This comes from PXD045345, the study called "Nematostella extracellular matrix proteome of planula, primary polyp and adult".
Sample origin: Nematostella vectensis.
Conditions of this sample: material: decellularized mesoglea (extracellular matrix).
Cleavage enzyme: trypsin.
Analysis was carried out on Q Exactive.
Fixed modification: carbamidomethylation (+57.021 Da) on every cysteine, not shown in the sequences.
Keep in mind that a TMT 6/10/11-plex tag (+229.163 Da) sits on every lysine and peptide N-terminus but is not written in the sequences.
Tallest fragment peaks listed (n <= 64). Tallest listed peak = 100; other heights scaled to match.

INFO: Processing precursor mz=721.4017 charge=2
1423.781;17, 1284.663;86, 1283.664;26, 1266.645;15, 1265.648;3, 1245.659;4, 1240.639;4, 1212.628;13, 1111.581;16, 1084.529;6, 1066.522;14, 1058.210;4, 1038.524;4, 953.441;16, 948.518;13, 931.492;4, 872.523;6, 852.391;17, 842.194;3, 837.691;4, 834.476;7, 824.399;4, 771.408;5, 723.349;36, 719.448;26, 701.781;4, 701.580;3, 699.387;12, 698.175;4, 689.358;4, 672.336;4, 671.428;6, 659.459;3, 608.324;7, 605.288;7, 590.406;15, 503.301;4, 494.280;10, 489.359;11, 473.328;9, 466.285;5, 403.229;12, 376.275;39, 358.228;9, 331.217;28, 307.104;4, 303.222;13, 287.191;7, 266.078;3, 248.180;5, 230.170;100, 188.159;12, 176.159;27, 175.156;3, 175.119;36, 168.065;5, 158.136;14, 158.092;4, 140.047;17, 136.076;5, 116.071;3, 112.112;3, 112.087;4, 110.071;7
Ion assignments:
m/z 376.275: y1
m/z 489.359: y2
m/z 590.406: y3
m/z 719.448: y4
m/z 834.476: y5
m/z 948.518: y6
m/z 1111.581: y7
m/z 331.217: b1
m/z 494.280: b2
m/z 608.324: b3
m/z 723.349: b4
m/z 852.391: b5
m/z 953.441: b6
m/z 1066.522: b7
m/z 931.492: y6-NH3
m/z 303.222: a1
m/z 466.285: a2
m/z 824.399: a5
m/z 1038.524: a7
m/z 136.076: immonium Y
m/z 230.170: whole tag
Assignment: TYNDETLK (prob. 99%)
PTMs: only the fixed ones | Calculated monoisotopic mass: 1440.7866 Da | Error: +1.6 ppm | Matched intensity: 47% | Protein match: von Willebrand factor A domain-containing protein 5A (NEMVEDRAFT_v1g234280, A7RNW3) | Residues: 342-349 | Species: Nematostella vectensis